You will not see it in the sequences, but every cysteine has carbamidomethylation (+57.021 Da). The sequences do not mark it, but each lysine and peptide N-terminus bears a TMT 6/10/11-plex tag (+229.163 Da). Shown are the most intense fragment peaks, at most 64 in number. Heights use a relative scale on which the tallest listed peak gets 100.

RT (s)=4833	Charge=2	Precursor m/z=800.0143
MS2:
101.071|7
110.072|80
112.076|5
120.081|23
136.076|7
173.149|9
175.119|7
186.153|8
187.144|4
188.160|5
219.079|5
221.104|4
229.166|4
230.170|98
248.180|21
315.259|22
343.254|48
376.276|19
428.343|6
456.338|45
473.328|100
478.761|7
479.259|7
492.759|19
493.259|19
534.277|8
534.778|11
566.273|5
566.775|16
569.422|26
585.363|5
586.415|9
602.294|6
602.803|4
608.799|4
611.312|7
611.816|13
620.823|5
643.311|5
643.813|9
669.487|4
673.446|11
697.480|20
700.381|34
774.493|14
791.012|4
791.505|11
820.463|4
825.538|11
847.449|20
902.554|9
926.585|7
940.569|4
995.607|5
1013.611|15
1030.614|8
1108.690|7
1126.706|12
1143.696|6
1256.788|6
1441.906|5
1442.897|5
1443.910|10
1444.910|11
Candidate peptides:
- LLLQQTSLPK 99%
Calculated mass: 1598.0173 Da
Bond coverage: 9 of 9
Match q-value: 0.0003
Species: Canis lupus
Observed mass: 1598.014 Da
Residues the ladder does not order: none
Matched peaks:
- 376.276: y1
- 473.328: y2
- 586.415: y3
- 673.446: y4
- 774.493: y5
- 902.554: y6
- 1030.614: y7
- 1143.696: y8
- 1256.788: y9
- 343.254: b1
- 456.338: b2
- 569.422: b3
- 697.480: b4
- 825.538: b5
- 926.585: b6
- 1013.611: b7
- 1126.706: b8
- 995.607: b7-H2O
- 1108.690: b8-H2O
- 315.259: a1
- 428.343: a2
- 669.487: a4
- 791.012: p-H2O^2+
- 791.505: p-NH3^2+
- 101.071: Imm-Q
- 230.170: cleaved tag

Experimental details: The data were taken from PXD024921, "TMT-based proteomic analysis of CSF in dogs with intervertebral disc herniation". The biological source of the sample is Canis lupus familiaris. Sample conditions: material: cerebrospinal fluid; multiplexed groups: intervertebral disc herniation and healthy control, with pooled internal standard. Enzyme used for proteolysis: trypsin. Acquired on Q Exactive Plus.